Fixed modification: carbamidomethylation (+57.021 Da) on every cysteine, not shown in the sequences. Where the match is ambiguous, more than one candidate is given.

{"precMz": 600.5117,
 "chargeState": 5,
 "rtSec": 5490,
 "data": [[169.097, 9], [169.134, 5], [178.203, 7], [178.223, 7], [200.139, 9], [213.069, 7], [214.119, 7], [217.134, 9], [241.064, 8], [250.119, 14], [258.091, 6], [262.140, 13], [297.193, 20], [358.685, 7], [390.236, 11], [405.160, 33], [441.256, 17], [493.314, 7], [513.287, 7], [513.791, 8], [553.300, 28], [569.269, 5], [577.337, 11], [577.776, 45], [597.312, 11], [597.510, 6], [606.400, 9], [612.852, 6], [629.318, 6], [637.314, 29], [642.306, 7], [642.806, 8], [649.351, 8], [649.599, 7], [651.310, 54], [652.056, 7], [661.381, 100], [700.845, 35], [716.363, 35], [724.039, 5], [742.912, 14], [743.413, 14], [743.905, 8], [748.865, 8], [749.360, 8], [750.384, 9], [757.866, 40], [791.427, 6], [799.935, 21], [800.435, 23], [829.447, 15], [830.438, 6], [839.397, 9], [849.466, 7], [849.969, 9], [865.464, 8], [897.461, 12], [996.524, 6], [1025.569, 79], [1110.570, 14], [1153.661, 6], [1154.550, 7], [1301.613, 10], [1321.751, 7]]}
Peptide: CPFPLRPDNGFVNYPAKPVLYYKDK
Assignment confidence: very strong, 99%
Competing matches: nothing close
Matched intensity: 80%
Bonds covered: 15 of 24
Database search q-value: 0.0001
Peak labels: internal-PA 169.097 | internal-AK 200.139 | internal-VN 214.119 | b2 258.091 | y2 262.140 | internal-PAK 297.193 | y5^2+ 358.685 | y3 390.236 | b3 405.160 | y11^3+ 441.256 | internal-PAKPV 493.314 | y8^2+ 513.287 | y8^2+ isotope 513.791 | y4 553.300 | y9^2+ 577.337 | b10^2+ 577.776 | internal-PAKPVL 606.400 | y10^2+ 612.852 | b11-18^2+ 642.306 | b11-18^2+ isotope 642.806 | b11^2+ 651.310 | y11^2+ 661.381 | b12^2+ 700.845 | y5 716.363 | b19^3+ 724.039 | y12^2+ 742.912 | y12^2+ isotope 743.413 | b13-18^2+ 748.865 | b13^2+ 757.866 | y13-17^2+ 791.427 | y13^2+ 799.935 | y13^2+ isotope 800.435 | y6 829.447 | b14^2+ 839.397 | y14^2+ 849.466 | y14^2+ isotope 849.969 | y22^3+ 865.464 | y8 1025.569 | y9 1153.661 | b10 1154.550 | b11 1301.613 | y11 1321.751

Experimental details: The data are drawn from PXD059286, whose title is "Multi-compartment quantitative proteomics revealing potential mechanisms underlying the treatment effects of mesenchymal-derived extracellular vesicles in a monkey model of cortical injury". The sample was prepared from Macaca mulatta. Conditions of this sample: material: depleted plasma; health: cortical injury of primary motor cortex; time: 14 days after injury (before second infusion). Enzymatic digestion was performed using trypsin. Fragmentation: HCD; instrument: Orbitrap Fusion Lumos.